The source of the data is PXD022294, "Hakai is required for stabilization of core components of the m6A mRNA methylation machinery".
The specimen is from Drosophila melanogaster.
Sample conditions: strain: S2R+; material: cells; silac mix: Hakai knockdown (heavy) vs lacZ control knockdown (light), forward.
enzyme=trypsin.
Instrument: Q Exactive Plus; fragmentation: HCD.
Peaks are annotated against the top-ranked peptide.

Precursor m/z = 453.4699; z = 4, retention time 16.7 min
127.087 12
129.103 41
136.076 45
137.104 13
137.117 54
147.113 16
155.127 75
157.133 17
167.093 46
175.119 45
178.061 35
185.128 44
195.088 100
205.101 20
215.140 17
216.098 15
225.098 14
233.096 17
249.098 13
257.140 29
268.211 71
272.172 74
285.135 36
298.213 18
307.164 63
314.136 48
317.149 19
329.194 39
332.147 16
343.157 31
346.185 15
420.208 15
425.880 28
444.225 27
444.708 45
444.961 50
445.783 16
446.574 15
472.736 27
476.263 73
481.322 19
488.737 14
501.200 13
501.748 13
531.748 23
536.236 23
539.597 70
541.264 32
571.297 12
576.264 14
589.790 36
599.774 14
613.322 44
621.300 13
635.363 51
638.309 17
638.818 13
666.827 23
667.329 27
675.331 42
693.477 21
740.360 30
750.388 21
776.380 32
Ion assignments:
| m/z | ion |
|---|---|
| 195.088 | b2 |
| 272.172 | y2 |
| 476.263 | y4 |
| 539.597 | y14+++ |
| 307.164 | y5++ |
| 314.136 | b3-H2O |
| 167.093 | a2 |
| 175.119 | y1 |
| 613.322 | y5 |
| 329.194 | y3 |
| 285.135 | internal-HF |
| 589.790 | y10++ |
| 541.264 | y9++ |
| 740.360 | y13++ |
| 257.140 | internal-HF-CO |
| 425.880 | y11+++ |
| 444.225 | y7++ |
| 472.736 | y8++ |
| 667.329 | y12++ iso1 |
| 666.827 | y12++ |
| 536.236 | b5 |
| 750.388 | y6 |
| 317.149 | b6++ |
| 332.147 | b3 |
| 599.774 | b11++ |
Putative peptide: GHHFGPPHGHHHFGPR (confidence 99%)
Modifications: none
Calculated mass: 1809.8461 Da
Precursor mass error: +2.4 ppm
Intensity explained: 49%
Cleavages seen: 14 of 15
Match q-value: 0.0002
Species: Drosophila melanogaster
Residues whose order the peaks leave open: G1-H2